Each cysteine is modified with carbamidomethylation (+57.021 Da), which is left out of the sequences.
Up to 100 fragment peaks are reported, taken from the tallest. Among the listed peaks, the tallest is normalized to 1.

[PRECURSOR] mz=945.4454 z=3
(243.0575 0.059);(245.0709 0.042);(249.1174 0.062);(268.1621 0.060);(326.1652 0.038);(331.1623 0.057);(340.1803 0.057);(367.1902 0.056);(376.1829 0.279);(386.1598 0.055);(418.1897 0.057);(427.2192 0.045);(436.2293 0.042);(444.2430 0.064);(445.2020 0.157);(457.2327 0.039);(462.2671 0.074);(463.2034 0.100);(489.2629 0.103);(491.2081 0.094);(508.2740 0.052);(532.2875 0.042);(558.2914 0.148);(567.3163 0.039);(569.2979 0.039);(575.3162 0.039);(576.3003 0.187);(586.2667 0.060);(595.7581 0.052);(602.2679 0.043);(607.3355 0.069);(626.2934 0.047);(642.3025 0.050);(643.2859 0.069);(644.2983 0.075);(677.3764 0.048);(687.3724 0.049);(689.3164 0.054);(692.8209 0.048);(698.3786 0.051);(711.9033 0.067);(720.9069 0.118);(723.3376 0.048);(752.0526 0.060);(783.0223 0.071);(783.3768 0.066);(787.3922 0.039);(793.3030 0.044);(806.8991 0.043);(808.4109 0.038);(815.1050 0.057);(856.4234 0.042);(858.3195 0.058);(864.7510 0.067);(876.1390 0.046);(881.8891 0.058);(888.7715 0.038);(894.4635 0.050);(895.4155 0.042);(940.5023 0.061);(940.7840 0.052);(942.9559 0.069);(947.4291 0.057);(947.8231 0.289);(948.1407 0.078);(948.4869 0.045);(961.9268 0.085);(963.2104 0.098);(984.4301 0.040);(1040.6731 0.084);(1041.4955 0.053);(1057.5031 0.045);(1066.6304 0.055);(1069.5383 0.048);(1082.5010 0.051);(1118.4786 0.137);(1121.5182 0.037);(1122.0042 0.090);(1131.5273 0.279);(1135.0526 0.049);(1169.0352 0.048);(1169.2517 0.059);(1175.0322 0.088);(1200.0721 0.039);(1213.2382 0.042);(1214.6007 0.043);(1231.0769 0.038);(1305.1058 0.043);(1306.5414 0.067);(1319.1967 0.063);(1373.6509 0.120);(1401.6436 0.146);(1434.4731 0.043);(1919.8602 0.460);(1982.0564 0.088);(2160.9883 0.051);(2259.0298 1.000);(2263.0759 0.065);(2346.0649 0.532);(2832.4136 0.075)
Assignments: none made
Best hit: no peptide assigned

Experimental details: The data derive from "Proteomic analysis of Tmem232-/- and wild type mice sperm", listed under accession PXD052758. Species of origin: Mus musculus. Recorded for this sample: material: sperm from caudal epididymis; time: 8 weeks old; multiplexed genotypes: Tmem232 knockout and wild type. Proteins were cut into peptides with trypsin. The mass spectrometer was timsTOF Pro. Charge deconvolution was applied to those fragments whose charge was readable.